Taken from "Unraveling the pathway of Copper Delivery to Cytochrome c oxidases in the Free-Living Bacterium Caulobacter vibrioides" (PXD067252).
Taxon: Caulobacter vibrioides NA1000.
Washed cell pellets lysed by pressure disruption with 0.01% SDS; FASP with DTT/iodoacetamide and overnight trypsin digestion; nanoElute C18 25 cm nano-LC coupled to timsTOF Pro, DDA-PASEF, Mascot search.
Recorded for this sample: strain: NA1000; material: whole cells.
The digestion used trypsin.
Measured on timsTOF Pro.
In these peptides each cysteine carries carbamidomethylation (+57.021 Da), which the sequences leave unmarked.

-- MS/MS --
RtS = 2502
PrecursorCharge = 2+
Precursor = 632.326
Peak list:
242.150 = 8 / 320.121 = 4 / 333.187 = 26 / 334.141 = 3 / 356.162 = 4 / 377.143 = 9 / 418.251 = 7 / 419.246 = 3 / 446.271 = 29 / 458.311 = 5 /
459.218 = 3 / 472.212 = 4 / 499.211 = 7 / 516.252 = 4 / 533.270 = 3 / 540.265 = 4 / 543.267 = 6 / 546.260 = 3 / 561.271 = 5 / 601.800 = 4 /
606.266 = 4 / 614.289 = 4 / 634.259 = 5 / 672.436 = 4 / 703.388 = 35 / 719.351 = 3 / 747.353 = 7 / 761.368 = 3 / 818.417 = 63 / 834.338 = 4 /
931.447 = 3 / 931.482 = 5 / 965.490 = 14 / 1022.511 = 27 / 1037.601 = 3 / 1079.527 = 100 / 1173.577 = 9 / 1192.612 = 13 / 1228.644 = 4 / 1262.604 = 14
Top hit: ALGGFDAWITGR (confidence 99%)
Modified residues: none
Cleavages seen: 8 of 11
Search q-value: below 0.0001
Protein: Adenosine 5'-phosphosulfate reductase (cysH, A0A0H3C7B1)
Protein positions: 134-145
Organism: Caulobacter vibrioides
Residues the ladder does not order: A7-W8, T10-R12
Ion assignments:
333.187 y3
446.271 y4
703.388 y6
818.417 y7
965.490 y8
1022.511 y9
1079.527 y10
540.265 y10 2+
1192.612 y11
242.150 b3
561.271 b6
931.482 b9
543.267 b6-H2O
614.289 b7-H2O
533.270 a6
334.141 FDA internal
377.143 GGFD internal